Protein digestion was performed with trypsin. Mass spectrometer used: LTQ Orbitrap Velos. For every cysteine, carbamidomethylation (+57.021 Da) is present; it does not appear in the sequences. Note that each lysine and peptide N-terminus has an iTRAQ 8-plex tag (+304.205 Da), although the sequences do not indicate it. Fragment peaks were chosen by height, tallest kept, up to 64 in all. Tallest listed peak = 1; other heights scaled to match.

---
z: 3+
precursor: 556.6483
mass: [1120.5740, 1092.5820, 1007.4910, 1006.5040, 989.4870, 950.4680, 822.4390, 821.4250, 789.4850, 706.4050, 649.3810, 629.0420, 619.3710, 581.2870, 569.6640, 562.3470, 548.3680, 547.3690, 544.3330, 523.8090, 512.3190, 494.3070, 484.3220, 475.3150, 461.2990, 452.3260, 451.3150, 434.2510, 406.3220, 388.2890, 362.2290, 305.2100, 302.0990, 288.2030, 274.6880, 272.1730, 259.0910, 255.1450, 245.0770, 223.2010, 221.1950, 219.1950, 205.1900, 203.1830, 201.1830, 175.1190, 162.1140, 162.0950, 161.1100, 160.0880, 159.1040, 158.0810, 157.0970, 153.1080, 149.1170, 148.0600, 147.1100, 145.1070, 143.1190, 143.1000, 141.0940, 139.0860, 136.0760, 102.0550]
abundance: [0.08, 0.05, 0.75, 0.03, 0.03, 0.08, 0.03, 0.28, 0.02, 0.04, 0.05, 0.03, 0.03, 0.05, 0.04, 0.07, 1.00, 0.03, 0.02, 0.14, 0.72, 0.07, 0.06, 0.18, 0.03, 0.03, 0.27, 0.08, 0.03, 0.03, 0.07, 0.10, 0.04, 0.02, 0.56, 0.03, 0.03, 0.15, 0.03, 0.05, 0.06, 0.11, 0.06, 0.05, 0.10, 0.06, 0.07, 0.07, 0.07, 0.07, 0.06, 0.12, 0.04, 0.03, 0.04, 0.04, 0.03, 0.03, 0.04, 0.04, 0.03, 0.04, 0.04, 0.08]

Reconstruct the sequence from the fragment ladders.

The uncharged mass of the precursor at m/z 556.6483 (3+) is 1666.923 Da.

b-ion series, N-terminus onward, starting at 1.007 (a proton):
b1 362.2290: +361.2217 = G with the terminal +304.21
b2 475.3150: +113.0860 = L/I
b3 562.3470: +87.0320 = S
b4 649.3810: +87.0340 = S
b5 706.4050: +57.0240 = G
b6 821.4250: +115.0200 = D
b7 950.4680: +129.0430 = E
b8 1007.4910: +57.0230 = G
b9 1120.5740: +113.0830 = L/I
From the final b ion to the full peptide (MH+, water subtracted): 529.35 = a gap that could be K(+304.21) + P

What the steps support is GLSSGDEGL<gap 529.35>; they leave the rest open. Mass does not tell L from I, so L stands for either.

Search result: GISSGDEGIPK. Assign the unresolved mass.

Gap 529.35 -> PK(itraq8) (529.353)
Total: 1666.935 Da calculated, 1666.923 Da from the precursor.

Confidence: 0.99
Fragment ions:
imm E 102.0550
int DE 245.0770
y2^2 274.6880
int GDE 302.0990
intact tag 305.2100
b1 362.2290
y1 451.3150
b2 475.3150
b3-18 544.3330
y2 548.3680
b3 562.3470
b4 649.3810
b5 706.4050
b6 821.4250
b7 950.4680
b8-18 989.4870
b8 1007.4910
a9 1092.5820
b9 1120.5740